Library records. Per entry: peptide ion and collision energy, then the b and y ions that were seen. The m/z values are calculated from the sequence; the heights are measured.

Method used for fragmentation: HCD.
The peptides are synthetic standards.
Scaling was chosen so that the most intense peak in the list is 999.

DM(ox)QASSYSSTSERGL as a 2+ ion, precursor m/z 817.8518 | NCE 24
Mz 189.1234 | intensity 12 | ann y2
Mz 263.0696 | intensity 478 | ann b2
Mz 345.2245 | intensity 155 | ann y3
Mz 391.1282 | intensity 674 | ann b3
Mz 462.1653 | intensity 867 | ann b4
Mz 474.2671 | intensity 114 | ann y4
Mz 549.1973 | intensity 244 | ann b5
Mz 561.2991 | intensity 319 | ann y5
Mz 636.2294 | intensity 68 | ann b6
Mz 662.3468 | intensity 221 | ann y6
Mz 686.8206 | intensity 279 | ann y13++
Mz 723.7937 | intensity 83 | ann b13++
Mz 749.3788 | intensity 454 | ann y7
Mz 752.3044 | intensity 55 | ann b14++
Mz 760.3383 | intensity 72 | ann y14++
Mz 799.2927 | intensity 117 | ann b7
Mz 836.4108 | intensity 898 | ann y8
Mz 886.3247 | intensity 93 | ann b8
Mz 973.3568 | intensity 22 | ann b9
Mz 999.4742 | intensity 539 | ann y9
Mz 1074.4044 | intensity 15 | ann b10
Mz 1086.5062 | intensity 601 | ann y10
Mz 1173.5382 | intensity 999 | ann y11
Mz 1244.5753 | intensity 374 | ann y12
Mz 1290.4790 | intensity 11 | ann b12
Mz 1372.6339 | intensity 149 | ann y13

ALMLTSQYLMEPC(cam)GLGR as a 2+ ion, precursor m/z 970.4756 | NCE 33
Mz 175.1190 | intensity 96 | ann y1
Mz 185.1284 | intensity 252 | ann b2
Mz 232.1404 | intensity 133 | ann y2
Mz 316.1689 | intensity 354 | ann b3
Mz 345.2245 | intensity 17 | ann y3
Mz 402.2459 | intensity 82 | ann y4
Mz 429.2530 | intensity 64 | ann b4
Mz 530.3007 | intensity 70 | ann b5
Mz 562.2766 | intensity 41 | ann y5
Mz 617.3327 | intensity 16 | ann b6
Mz 659.3293 | intensity 999 | ann y6
Mz 745.3913 | intensity 30 | ann b7
Mz 788.3719 | intensity 296 | ann y7
Mz 908.4546 | intensity 59 | ann b8
Mz 919.4124 | intensity 439 | ann y8
Mz 1021.5387 | intensity 30 | ann b9
Mz 1032.4965 | intensity 383 | ann y9
Mz 1195.5598 | intensity 382 | ann y10
Mz 1323.6184 | intensity 128 | ann y11
Mz 1410.6504 | intensity 296 | ann y12
Mz 1511.6981 | intensity 250 | ann y13
Mz 1624.7822 | intensity 52 | ann y14

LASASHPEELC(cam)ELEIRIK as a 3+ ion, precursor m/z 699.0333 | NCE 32
Mz 147.1128 | intensity 321 | ann y1
Mz 185.1284 | intensity 768 | ann b2
Mz 260.1969 | intensity 233 | ann y2
Mz 265.1947 | intensity 37 | ann y4++
Mz 272.1605 | intensity 150 | ann b3
Mz 329.7159 | intensity 51 | ann y5++
Mz 386.2580 | intensity 141 | ann y6++
Mz 416.2980 | intensity 250 | ann y3
Mz 450.7793 | intensity 55 | ann y7++
Mz 461.7169 | intensity 63 | ann b9++
Mz 518.2589 | intensity 52 | ann b10++
Mz 529.3820 | intensity 751 | ann y4
Mz 530.7946 | intensity 175 | ann y8++
Mz 567.2885 | intensity 297 | ann b6
Mz 587.3367 | intensity 84 | ann y9++
Mz 598.2742 | intensity 31 | ann b11++
Mz 651.8579 | intensity 36 | ann y10++
Mz 658.4246 | intensity 957 | ann y5
Mz 662.7955 | intensity 30 | ann b12++
Mz 664.3413 | intensity 50 | ann b7
Mz 716.3792 | intensity 33 | ann y11++
Mz 764.9056 | intensity 807 | ann y12++
Mz 771.5087 | intensity 807 | ann y6
Mz 793.3839 | intensity 53 | ann b8
Mz 833.4351 | intensity 257 | ann y13++
Mz 876.9511 | intensity 253 | ann y14++
Mz 900.5513 | intensity 562 | ann y7
Mz 912.4697 | intensity 141 | ann y15++
Mz 918.4515 | intensity 127 | ann b16++
Mz 922.4265 | intensity 428 | ann b9
Mz 955.9857 | intensity 999 | ann y16++
Mz 991.5042 | intensity 625 | ann y17++
Mz 1035.5105 | intensity 334 | ann b10
Mz 1060.5819 | intensity 436 | ann y8
Mz 1173.6660 | intensity 105 | ann y9
Mz 1195.5413 | intensity 74 | ann b11
Mz 1302.7086 | intensity 113 | ann y10
Mz 1324.5837 | intensity 159 | ann b12
Mz 1431.7512 | intensity 65 | ann y11
Mz 1528.8040 | intensity 738 | ann y12

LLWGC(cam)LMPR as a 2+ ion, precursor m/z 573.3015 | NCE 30
Mz 175.1190 | intensity 28 | ann y1
Mz 227.1754 | intensity 147 | ann b2
Mz 272.1717 | intensity 134 | ann y2
Mz 338.6671 | intensity 16 | ann y5++
Mz 403.2122 | intensity 80 | ann y3
Mz 460.2175 | intensity 148 | ann y7++
Mz 470.2762 | intensity 18 | ann b4
Mz 516.2963 | intensity 95 | ann y4
Mz 676.3269 | intensity 143 | ann y5
Mz 733.3484 | intensity 631 | ann y6
Mz 919.4277 | intensity 999 | ann y7
Mz 1032.5117 | intensity 104 | ann y8

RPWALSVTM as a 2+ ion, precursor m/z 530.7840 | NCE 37
Mz 150.0583 | intensity 999 | ann y1
Mz 251.1060 | intensity 842 | ann y2
Mz 254.1611 | intensity 78 | ann b2
Mz 256.1424 | intensity 15 | ann b4++
Mz 312.6844 | intensity 21 | ann b5++
Mz 356.2005 | intensity 44 | ann b6++
Mz 440.2405 | intensity 54 | ann b3
Mz 456.2585 | intensity 52 | ann b8++
Mz 511.2776 | intensity 220 | ann b4
Mz 624.3616 | intensity 280 | ann b5
Mz 711.3937 | intensity 919 | ann b6
Mz 810.4621 | intensity 601 | ann b7
Mz 911.5098 | intensity 196 | ann b8